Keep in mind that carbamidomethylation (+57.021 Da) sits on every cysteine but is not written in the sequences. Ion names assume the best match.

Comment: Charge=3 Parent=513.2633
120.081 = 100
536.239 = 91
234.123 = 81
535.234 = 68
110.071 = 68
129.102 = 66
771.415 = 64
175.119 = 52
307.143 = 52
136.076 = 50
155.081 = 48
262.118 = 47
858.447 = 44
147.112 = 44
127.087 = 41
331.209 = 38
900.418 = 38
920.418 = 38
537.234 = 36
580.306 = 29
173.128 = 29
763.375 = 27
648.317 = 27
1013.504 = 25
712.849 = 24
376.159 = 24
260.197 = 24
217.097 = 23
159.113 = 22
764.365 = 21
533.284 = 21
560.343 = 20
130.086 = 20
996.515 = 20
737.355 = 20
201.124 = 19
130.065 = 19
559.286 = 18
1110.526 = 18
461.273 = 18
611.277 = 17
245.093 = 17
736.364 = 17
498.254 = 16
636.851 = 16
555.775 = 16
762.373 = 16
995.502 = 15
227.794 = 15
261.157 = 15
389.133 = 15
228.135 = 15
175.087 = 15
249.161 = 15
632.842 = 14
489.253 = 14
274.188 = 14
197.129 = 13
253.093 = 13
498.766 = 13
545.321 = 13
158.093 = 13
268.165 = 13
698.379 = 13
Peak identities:
175.119  y1
545.321  y4
771.415  y6
858.447  y7
995.502  y8
498.254  y8^2
1110.526  y9
555.775  y9^2
712.849  y12^2
201.124  b2
158.093  y1-17
489.253  y8-18^2
611.277  y10-17^2
173.128  a2
110.071  immonium H
Proposed peptides:
- LSVQDHSPEALWR (confidence 99%)
Mods: none
Elemental formula: C68H104N20O21
Precursor mass error: -0.3 ppm
Explained intensity: 22%
Bond coverage: 8 of 12
From protein: Dystonin (Dst, S4R1P5)
Residues: 5745-5757
Organism: Mus musculus

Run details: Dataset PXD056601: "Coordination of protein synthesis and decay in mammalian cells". Sample source (organism): Mus musculus. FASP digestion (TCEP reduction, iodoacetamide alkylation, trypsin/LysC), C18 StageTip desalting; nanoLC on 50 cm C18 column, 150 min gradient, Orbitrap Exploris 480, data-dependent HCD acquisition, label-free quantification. For digestion, trypsin was used. Instrument used: Orbitrap Exploris 480. Fragmentation used: HCD.